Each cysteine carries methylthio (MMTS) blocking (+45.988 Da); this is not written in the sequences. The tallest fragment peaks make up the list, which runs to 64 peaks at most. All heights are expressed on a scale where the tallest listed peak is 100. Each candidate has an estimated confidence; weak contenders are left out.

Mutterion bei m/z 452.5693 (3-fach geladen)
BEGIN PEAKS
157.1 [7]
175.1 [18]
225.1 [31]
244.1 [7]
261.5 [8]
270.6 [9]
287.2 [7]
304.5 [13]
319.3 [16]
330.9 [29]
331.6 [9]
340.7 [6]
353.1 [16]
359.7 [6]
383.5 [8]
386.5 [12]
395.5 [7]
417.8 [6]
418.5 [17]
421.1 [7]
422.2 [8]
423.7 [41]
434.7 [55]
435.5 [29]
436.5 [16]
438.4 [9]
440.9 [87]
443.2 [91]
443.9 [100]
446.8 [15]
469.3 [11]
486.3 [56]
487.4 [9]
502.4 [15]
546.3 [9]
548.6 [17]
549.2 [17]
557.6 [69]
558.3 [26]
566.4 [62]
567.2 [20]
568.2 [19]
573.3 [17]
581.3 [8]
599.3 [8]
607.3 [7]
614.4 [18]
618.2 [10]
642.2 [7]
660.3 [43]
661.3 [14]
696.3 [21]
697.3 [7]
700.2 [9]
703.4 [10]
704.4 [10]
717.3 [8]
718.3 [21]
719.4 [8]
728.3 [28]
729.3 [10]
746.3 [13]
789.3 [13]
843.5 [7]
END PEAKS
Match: SHQTLESSPNKK (high, 99%)
PTMs: none | Chemical formula: C56H94N18O21 | Calculated mass: 1354.6841 Da | Error: +1.5 ppm | Bonds covered: 7 of 11 | Protein: Calponin-homology (CH) domain-containing protein (BEMITA_LOCUS11380, A0A9P0CGX5) | Protein's organism: Bemisia tabaci | Measured neutral mass: 1354.686 Da | Residues whose order the peaks leave open: T4-L5, P9-K12
Ion assignments:
BEGIN PEAKS
157.1 [7] = n/a
175.1 [18] = n/a
225.1 [31] = b2+
244.1 [7] = n/a
261.5 [8] = n/a
270.6 [9] = n/a
287.2 [7] = y5++
304.5 [13] = n/a
319.3 [16] = n/a
330.9 [29] = y6++
331.6 [9] = n/a
340.7 [6] = n/a
353.1 [16] = b3+
359.7 [6] = n/a
383.5 [8] = n/a
386.5 [12] = n/a
395.5 [7] = n/a
417.8 [6] = n/a
418.5 [17] = n/a
421.1 [7] = n/a
422.2 [8] = n/a
423.7 [41] = y11+++
434.7 [55] = n/a
435.5 [29] = n/a
436.5 [16] = n/a
438.4 [9] = n/a
440.9 [87] = n/a
443.2 [91] = n/a
443.9 [100] = n/a
446.8 [15] = parent-H2O+++
469.3 [11] = y4-NH3+
486.3 [56] = y4+
487.4 [9] = y4+ M+1
502.4 [15] = y9++
546.3 [9] = n/a
548.6 [17] = n/a
549.2 [17] = b5-H2O+
557.6 [69] = n/a
558.3 [26] = n/a
566.4 [62] = y10++
567.2 [20] = n/a
568.2 [19] = n/a
573.3 [17] = y5+
581.3 [8] = n/a
599.3 [8] = n/a
607.3 [7] = n/a
614.4 [18] = n/a
618.2 [10] = n/a
642.2 [7] = n/a
660.3 [43] = y6+
661.3 [14] = y6+ M+1
696.3 [21] = b6+
697.3 [7] = b6+ M+1
700.2 [9] = n/a
703.4 [10] = n/a
704.4 [10] = n/a
717.3 [8] = n/a
718.3 [21] = n/a
719.4 [8] = n/a
728.3 [28] = n/a
729.3 [10] = n/a
746.3 [13] = n/a
789.3 [13] = y7+
843.5 [7] = n/a
END PEAKS

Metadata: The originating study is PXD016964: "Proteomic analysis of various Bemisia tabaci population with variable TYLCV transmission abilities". Sample organism: Bemisia tabaci. Sample details: material: whole adult insects; medium: cotton seedlings. Proteins were subjected to digestion with trypsin. Instrument = LTQ Orbitrap Velos. Expect fragment mass errors of up to 0.5 m/z.